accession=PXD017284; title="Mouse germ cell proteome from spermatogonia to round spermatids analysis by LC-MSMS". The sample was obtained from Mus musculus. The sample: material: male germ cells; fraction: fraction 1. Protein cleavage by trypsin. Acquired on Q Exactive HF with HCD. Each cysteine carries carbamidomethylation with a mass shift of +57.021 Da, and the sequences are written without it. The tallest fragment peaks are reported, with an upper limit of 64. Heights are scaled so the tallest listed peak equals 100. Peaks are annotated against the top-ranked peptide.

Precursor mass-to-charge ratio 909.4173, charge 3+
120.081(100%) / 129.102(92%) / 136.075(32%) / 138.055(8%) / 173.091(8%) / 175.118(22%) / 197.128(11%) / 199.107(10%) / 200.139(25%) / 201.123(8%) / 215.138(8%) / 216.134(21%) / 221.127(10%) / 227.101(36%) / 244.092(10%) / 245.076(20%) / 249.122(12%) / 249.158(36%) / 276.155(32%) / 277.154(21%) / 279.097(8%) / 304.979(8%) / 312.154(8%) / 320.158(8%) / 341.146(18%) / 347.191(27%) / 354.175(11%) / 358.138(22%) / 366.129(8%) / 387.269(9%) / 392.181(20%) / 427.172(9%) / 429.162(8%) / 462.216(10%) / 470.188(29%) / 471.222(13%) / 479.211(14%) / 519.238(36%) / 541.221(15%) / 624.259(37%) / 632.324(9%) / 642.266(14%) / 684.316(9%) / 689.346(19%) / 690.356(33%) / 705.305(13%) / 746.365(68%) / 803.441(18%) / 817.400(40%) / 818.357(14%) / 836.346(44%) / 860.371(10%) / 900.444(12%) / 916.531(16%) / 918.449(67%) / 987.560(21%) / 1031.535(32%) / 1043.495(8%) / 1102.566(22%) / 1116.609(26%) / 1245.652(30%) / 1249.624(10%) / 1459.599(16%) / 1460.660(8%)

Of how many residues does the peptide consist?
Number of residues: 26.

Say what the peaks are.
y2 at 276.155, y3 at 347.191, y4 at 462.216, y5 at 519.238, y6 at 632.324, y7 at 689.346, y8 at 746.365, y9 at 817.400, y10 at 918.449, y11 at 1031.535, y12 at 1102.566, y13 at 1249.624, b2 at 277.154, b3 at 392.181, b4 at 479.211, b6 at 705.305, b7 at 836.346, y10-H2O at 900.444, b13-H2O at 1459.599, a2 at 249.158, internal AT at 173.091, internal IT-H2O at 197.128, internal PE-CO at 199.107, internal AK at 200.139, internal IT at 215.138, internal TF-CO at 221.127, internal PE at 227.101, internal EN at 244.092, internal TF at 249.122, internal YD at 279.097, internal ATF at 320.158, internal PEN at 341.146, internal PEM at 358.138, internal YDS at 366.129, internal DSPE at 429.162, internal PENE at 470.188, internal PENEA at 541.221, internal PENEAT at 642.266, immonium F at 120.081, immonium Y at 136.075

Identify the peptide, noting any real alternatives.
1. IYDSPEMPENEATFAITAGGIGDAKE - 0.99